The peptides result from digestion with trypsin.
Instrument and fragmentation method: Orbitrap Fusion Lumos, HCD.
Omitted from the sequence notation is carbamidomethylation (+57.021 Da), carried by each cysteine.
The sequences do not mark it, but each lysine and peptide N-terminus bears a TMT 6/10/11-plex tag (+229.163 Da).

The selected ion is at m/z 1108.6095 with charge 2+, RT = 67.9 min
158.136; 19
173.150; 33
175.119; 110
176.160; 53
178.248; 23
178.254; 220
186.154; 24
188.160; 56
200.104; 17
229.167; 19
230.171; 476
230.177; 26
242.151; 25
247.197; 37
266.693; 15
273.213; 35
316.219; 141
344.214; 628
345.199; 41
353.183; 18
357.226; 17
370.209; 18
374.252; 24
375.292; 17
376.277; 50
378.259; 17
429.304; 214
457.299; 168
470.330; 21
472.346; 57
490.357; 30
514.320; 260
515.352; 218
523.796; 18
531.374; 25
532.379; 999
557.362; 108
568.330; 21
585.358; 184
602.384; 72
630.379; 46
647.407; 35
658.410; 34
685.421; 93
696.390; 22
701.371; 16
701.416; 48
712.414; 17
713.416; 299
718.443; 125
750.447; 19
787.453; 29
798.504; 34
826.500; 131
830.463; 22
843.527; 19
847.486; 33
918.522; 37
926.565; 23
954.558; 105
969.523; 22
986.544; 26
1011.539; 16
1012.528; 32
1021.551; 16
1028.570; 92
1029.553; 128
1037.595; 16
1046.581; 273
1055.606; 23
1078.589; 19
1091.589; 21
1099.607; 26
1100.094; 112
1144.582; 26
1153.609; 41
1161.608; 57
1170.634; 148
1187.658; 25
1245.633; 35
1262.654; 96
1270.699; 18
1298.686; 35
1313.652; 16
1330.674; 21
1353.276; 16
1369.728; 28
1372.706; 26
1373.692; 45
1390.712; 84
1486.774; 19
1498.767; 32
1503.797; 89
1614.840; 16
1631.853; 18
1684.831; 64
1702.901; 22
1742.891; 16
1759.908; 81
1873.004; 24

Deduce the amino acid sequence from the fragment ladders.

A precursor at m/z 1108.6095 with charge 2+ means a neutral mass of 2215.204 Da.

y series, C-terminal end first, starting from the mass of water plus a proton (19.018):
y1 175.119: +156.101 = R
y2 532.379: +357.260 = K(+229.16)
y3 647.407: +115.028 = D
y4 718.443: +71.036 = A
y5 847.486: +129.043 = E
y6 918.522: +71.036 = A
y7 1046.581: +128.059 = Q
y8 1161.608: +115.027 = D
y9 1262.654: +101.046 = T
y10 1390.712: +128.058 = Q
y11 1503.797: +113.085 = L/I
y12 1631.853: +128.056 = Q
y13 1702.901: +71.048 = A
y14 1759.908: +57.007 = G
y15 1873.004: +113.096 = L/I
Whole peptide (MH+) minus the last y ion: 343.21 = N with the terminal +229.16

b series read N-terminus first; origin at a proton (1.007):
b1 344.214: +343.207 = N with the terminal +229.16
b2 457.299: +113.085 = L/I
b3 514.320: +57.021 = G
b4 585.358: +71.038 = A
b5 713.416: +128.058 = Q
b6 826.500: +113.084 = L/I
b7 954.558: +128.058 = Q
b8 1055.606: +101.048 = T
b9 1170.634: +115.028 = D
b10 1298.686: +128.052 = Q
b11 1369.728: +71.042 = A
b12 1498.767: +129.039 = E
b(n) 1684.831: +186.064 = tentatively W, or A + D, or E + G, order unknown
Final b -> MH+ less water: 513.37 = tentatively K(+229.16) + R, order unknown

Matched to NIGAQLQTDQAEADKR, 2215.196 Da calc. These steps cannot tell L from I.

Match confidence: 99%
Fragment annotation:
* 175.119 = y1
* 532.379 = y2
* 647.407 = y3
* 718.443 = y4
* 847.486 = y5
* 918.522 = y6
* 1046.581 = y7
* 1161.608 = y8
* 1262.654 = y9
* 1390.712 = y10
* 1503.797 = y11
* 1631.853 = y12
* 1702.901 = y13
* 1759.908 = y14
* 1873.004 = y15
* 344.214 = b1
* 457.299 = b2
* 514.320 = b3
* 585.358 = b4
* 713.416 = b5
* 826.500 = b6
* 954.558 = b7
* 1055.606 = b8
* 1170.634 = b9
* 1298.686 = b10
* 1369.728 = b11
* 1498.767 = b12
* 1684.831 = b14
* 1021.551 = b15^2
* 515.352 = y2-17
* 630.379 = y3-17
* 701.416 = y4-17
* 830.463 = y5-17
* 1028.570 = y7-18
* 1029.553 = y7-17
* 1144.582 = y8-17
* 1245.633 = y9-17
* 1372.706 = y10-18
* 1373.692 = y10-17
* 1486.774 = y11-17
* 1614.840 = y12-17
* 1742.891 = y14-17
* 568.330 = b4-17
* 696.390 = b5-17
* 1037.595 = b8-18
* 1153.609 = b9-17
* 316.219 = a1
* 429.304 = a2
* 557.362 = a4
* 685.421 = a5
* 798.504 = a6
* 926.565 = a7
* 1270.699 = a10
* 1099.607 = precursor-18^2
* 1100.094 = precursor-17^2
* 200.104 = internal AQ
* 242.151 = internal QL
* 370.209 = internal QLQ
* 230.171 = tag ion